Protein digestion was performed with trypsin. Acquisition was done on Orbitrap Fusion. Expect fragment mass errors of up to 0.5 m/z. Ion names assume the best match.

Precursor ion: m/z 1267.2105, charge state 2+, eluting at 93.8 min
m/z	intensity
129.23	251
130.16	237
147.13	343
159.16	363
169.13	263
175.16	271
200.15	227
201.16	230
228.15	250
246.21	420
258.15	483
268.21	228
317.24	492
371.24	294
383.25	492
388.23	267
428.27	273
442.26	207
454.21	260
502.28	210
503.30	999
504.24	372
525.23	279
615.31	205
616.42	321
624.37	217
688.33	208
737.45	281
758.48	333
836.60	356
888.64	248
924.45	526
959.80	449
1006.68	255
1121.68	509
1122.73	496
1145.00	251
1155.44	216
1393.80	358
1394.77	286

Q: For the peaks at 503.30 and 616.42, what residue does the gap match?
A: Here the gap is 113.12, a match for leucine or isoleucine (L/I) with its residue mass of 113.08.

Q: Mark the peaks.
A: y1 = 147.13 | y2 = 246.21 | y3 = 317.24 | y4 = 503.30 | y5 = 616.42 | y7 = 758.48 | b2 = 201.16 | b4 = 428.27 | b5 = 525.23 | b6 = 624.37 | b7 = 737.45 | b8 = 836.60 | b10 = 1006.68 | b11 = 1121.68 | b14 = 1393.80 | b18++ = 888.64 | b20++ = 959.80 | y2-H2O = 228.15 | immonium W = 159.16 | y4 isotope = 504.24

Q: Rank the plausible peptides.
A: SIARPVIVGIDGSQPAVDAAIWAVK
Match confidence: near certain

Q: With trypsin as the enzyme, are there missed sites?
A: Zero.